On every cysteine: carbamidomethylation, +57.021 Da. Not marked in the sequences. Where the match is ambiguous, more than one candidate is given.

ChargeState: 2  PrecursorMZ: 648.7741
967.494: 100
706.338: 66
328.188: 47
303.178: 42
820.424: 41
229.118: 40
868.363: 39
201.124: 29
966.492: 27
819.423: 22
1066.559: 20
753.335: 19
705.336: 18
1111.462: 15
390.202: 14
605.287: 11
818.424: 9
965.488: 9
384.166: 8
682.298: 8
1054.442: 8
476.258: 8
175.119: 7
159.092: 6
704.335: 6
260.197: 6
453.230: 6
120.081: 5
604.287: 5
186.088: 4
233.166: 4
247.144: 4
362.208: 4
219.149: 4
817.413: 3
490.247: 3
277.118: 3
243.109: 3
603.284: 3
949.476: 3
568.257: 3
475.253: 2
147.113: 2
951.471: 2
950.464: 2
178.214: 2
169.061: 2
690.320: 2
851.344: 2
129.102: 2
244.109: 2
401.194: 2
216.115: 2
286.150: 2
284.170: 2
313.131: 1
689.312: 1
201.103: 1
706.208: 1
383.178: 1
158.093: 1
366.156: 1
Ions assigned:
- 175.119: y1
- 453.230: y3
- 568.257: y4
- 682.298: y5
- 753.335: y6
- 868.363: y7
- 1054.442: y8
- 1111.462: y9
- 186.088: b2
- 243.109: b3
- 851.344: y7-NH3
- 169.061: b2-NH3
- 158.093: a2
- 120.081: imm(F)
- 159.092: imm(W)
Sequence: ANGWDANDMFR
Confidence: almost certain, 99%
Mods: none
Molecular formula: C55H77N17O18S
Bonds covered: 8 of 10
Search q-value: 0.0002
Observed mass: 1295.534 Da
Residues the ladder does not order: A1-N2, M9-F10

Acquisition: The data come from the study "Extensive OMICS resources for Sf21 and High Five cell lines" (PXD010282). Species listed for the study: Spodoptera frugiperda and Trichoplusia ni. Sample conditions: strain: High Five; material: cells; extract: tryptic peptides, high pH reversed-phase prefractionated; method: MaxQuant Andromeda peak list, HCD FTMS. Peptides were produced with trypsin as the protease. Peaks come from MaxQuant's processed lists, in which most multiply charged fragments are given as 1+.